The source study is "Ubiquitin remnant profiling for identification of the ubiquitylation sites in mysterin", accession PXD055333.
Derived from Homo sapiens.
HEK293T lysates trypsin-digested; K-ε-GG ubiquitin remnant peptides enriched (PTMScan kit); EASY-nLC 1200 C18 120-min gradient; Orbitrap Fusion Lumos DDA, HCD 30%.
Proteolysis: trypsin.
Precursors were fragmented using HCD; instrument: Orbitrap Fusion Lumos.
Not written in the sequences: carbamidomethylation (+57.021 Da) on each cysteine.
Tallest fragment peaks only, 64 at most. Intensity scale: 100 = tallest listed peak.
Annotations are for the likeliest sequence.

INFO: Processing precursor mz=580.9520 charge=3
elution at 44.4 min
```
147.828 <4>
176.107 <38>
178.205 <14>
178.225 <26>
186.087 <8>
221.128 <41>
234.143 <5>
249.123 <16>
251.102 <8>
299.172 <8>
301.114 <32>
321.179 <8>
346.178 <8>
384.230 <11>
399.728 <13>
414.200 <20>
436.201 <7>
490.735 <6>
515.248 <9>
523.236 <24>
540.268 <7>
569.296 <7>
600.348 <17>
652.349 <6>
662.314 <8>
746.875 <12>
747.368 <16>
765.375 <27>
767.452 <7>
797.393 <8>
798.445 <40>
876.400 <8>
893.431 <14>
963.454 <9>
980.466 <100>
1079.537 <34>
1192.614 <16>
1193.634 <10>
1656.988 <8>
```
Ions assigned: 234.143 = y(2) | 321.179 = y(3) | 436.201 = y(4) | 523.236 = y(5) | 765.375 = y(6) | 893.431 = y(7) | 980.466 = y(8) | 490.735 = y(8) 2+ | 1079.537 = y(9) | 540.268 = y(9) 2+ | 1192.614 = y(10) | 746.875 = y(13) 2+ | 797.393 = y(14) 2+ | 249.123 = b(2) | 662.314 = b(6) | 747.368 = y(6)-H2O | 876.400 = y(7)-NH3 | 221.128 = a(2) | 186.087 = internal GQ | 299.172 = internal GQL | 301.114 = internal DGQ | 414.200 = internal DGQL
Suggested sequence: FTDGQLVSQK(+114.04)SDSSK - 0.99
Formula: C72H117N21O29
Monoisotopic mass: 1739.8326 Da
Intensity explained: 65%
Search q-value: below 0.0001
Species: Homo sapiens
Stretches of unproven order: D3-Q5, S14-K15